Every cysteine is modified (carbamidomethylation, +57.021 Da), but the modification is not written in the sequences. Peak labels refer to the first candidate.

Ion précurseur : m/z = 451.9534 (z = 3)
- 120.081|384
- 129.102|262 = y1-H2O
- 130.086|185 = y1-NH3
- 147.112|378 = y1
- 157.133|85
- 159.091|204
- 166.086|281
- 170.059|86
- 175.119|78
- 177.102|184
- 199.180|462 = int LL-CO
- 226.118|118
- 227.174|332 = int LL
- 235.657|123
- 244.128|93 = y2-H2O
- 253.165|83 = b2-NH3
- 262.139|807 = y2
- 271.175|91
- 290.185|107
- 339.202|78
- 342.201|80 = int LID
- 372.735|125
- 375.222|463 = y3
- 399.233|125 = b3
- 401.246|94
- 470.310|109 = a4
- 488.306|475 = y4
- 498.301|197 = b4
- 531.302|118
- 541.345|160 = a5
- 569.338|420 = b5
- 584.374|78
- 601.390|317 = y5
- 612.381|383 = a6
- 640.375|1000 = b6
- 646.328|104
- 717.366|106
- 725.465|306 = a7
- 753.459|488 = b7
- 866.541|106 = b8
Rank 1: IREVAALLLIDK
Assignment confidence: almost certain
Molecular formula: C62H112N16O17
Calculated mass: 1352.8391 Da
Backbone bonds with an ion: 9 of 11
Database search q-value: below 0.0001
Protein match: Rubisco expression protein (cbbX, A0A6B9XT36)
Observed mass: 1352.838 Da

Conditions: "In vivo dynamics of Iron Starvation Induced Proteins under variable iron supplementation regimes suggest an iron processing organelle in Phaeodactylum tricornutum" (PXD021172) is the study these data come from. The specimen is from Phaeodactylum tricornutum. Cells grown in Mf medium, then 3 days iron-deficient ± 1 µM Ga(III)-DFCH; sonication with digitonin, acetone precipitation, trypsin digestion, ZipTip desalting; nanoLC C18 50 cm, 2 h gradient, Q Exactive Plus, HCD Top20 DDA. Experimental condition: material: cells. The proteins underwent trypsin digestion. Run on Q Exactive Plus.